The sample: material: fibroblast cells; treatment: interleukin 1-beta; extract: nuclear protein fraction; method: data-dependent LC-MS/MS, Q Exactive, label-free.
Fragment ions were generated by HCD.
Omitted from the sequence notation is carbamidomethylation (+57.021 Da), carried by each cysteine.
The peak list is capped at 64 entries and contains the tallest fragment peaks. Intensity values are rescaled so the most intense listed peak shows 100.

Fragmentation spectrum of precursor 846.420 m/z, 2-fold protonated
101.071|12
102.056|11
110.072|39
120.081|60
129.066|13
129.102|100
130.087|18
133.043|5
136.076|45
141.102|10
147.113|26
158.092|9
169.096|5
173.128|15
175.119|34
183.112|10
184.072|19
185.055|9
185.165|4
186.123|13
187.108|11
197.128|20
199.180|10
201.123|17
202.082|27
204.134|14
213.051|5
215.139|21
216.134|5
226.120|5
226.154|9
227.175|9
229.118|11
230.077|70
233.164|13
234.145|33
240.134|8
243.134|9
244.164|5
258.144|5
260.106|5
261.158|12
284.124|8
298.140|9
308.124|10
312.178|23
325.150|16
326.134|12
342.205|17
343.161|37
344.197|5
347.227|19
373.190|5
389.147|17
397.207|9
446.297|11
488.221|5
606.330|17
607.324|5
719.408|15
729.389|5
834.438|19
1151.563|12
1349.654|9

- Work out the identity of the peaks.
  147.113 [y1 +K]; 234.145 [y2 +S]; 347.227 [y3 +I]; 446.297 [y4 +V]; 606.330 [y5 +C]; 719.408 [y6 +L]; 834.438 [y7 +D]; 230.077 [b2 +ND]; 343.161 [b3 +L]; 129.102 [y1-H2O]; 130.087 [y1-NH3]; 216.134 [y2-H2O]; 213.051 [b2-NH3]; 325.150 [b3-H2O]; 326.134 [b3-NH3]; 202.082 [a2]; 240.134 [LGS-H2O internal]; 258.144 [LGS internal]; 342.205 [IDL internal]; 373.190 [LCV internal]; 389.147 [DLC internal]; 488.221 [DLCV internal]; 133.043 [C(cam) immonium]

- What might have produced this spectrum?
  NDLGSGSNIDLCVISK, probability 99%

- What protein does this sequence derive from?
  Proteasome subunit beta type-7 (PSMB7, Q99436), residues 208 to 223.

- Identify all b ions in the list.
  b2 and b3.